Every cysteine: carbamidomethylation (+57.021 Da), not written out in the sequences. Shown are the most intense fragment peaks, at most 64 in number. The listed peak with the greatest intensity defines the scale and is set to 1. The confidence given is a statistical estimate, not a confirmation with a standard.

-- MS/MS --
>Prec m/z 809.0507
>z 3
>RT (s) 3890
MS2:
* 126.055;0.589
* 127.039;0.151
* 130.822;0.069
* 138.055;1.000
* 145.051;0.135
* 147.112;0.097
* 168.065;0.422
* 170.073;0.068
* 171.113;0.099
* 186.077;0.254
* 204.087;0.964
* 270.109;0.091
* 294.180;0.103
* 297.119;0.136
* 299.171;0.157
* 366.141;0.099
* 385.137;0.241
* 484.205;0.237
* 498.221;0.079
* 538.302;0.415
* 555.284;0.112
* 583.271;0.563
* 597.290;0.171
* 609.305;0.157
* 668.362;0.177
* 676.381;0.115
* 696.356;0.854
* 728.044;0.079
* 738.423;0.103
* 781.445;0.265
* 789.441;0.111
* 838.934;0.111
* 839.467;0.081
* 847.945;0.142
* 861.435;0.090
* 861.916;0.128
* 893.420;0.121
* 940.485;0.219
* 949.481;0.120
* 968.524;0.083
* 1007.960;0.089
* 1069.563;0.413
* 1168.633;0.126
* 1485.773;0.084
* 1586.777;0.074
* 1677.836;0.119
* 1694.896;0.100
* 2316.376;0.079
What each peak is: 147.112 (y1); 294.180 (y2); 538.302 (y4); 738.423 (y6); 839.467 (y7); 968.524 (y8); 1069.563 (y9); 1168.633 (y10); 297.119 (b3-NH3); 609.305 (b6-NH3); 138.055 (HexNAc fragment oxonium); 168.065 (HexNAc-2H2O oxonium); 186.077 (HexNAc-H2O oxonium); 204.087 (HexNAc oxonium); 366.141 (HexHexNAc oxonium); 847.945 (Y0 2+); 949.481 (Y1 2+); 1694.896 (Y0)
Top candidate: QGQVN(+730.26)VTETSLPFFK
ID confidence: probable, 90%
Elemental formula: C105H165N21O44; Theoretical neutral mass: 2424.1319 Da; Bond coverage: 8 of 14; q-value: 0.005; Species: Aspergillus oryzae; Measured neutral mass: 2424.130 Da; Order not shown by the fragments: Q1-N5, S10-L11, P12-F13

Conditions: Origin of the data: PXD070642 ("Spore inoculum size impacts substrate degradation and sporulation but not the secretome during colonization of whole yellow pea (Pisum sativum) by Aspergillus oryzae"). The study covers Lathyrus oleraceus and Aspergillus oryzae RIB40. Sample conditions: material: aqueous extract of colonized pea; time: 7 days; medium: whole yellow pea (solid-state fermentation). Digestion: trypsin. Mass spectrometer: Orbitrap Exploris 480.